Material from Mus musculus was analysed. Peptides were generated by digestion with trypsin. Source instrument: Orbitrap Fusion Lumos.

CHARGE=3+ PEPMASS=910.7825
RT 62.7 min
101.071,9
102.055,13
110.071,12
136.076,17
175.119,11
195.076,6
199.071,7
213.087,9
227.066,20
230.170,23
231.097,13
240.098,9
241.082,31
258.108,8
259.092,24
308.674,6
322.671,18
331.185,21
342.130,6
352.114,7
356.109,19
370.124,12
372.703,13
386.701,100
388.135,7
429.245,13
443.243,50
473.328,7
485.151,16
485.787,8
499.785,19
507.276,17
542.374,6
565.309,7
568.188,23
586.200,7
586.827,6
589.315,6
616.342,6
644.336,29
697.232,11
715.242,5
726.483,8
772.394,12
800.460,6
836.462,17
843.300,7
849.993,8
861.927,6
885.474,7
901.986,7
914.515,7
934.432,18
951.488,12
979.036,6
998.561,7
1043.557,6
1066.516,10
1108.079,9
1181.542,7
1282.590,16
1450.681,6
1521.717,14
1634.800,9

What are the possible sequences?
#1 [TMT6plex]-GGYHQLIIAS[Phospho]VTDDDATVYQVR (95%)

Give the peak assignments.
imm(Q) 101.071, imm(H) 110.071, imm(Y) 136.076, y1+ 175.119, tag ion 230.170, b4++ 322.671, b5++ 386.701, b6++ 443.243, b7++ 499.785, b3+ 507.276, y4+ 565.309, a4+ 616.342, b4+ 644.336, b5+ 772.394, y7+ 836.462, b6+ 885.474, y8+ 951.488, b7+ 998.561, y9+ 1066.516, y10+ 1181.542, y11+ 1282.590, y13-H3PO4+ 1450.681, y14-H3PO4+ 1521.717, y15-H3PO4+ 1634.800

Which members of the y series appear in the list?
y1, y4, y7, y8, y9, y10 and y11.